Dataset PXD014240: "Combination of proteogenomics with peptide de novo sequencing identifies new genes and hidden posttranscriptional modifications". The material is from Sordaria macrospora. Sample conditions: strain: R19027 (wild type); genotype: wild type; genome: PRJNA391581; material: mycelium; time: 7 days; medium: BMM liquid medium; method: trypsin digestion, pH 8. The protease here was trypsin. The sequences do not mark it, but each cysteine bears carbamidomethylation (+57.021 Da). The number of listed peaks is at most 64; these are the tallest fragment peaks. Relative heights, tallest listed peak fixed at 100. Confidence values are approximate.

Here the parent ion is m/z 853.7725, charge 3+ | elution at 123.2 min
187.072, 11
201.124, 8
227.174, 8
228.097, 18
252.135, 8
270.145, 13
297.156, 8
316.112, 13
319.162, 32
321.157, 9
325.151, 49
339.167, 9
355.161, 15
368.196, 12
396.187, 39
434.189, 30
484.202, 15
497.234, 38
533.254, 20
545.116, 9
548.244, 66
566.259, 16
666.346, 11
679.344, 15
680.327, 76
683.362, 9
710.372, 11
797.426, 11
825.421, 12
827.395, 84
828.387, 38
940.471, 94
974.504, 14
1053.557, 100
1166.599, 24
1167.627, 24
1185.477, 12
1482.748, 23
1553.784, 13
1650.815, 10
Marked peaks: y3+ 319.162, y4+ 434.189, y5+ 533.254, y6+ 680.327, y7+ 827.395, y8+ 940.471, y9+ 1053.557, y15++ 825.421, y22++ 1166.599, b2+ 228.097, b3+ 325.151, b4+ 396.187, b5+ 497.234, b6-H2O+ 566.259, b7-H2O+ 679.344, a3+ 297.156, internal GE 187.072, internal SI 201.124, internal IL 227.174, internal PAT-H2O 252.135, internal PAT 270.145, internal GEE 316.112, internal PAGE 355.161, internal PAGEE 484.202
First choice: (+42.01)-ANPATSIVNPAGEEILLFFVDGDK
How sure: 99%
Mods: acetylation on the N-terminus
Formula: C116H179N27O38
Mass error: +2.0 ppm
Backbone bonds with an ion: 12 of 23
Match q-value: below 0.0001
Taxon: Sordaria macrospora
Order taken from the database: A1-N2, S6-N9, P10-I15, G22-K24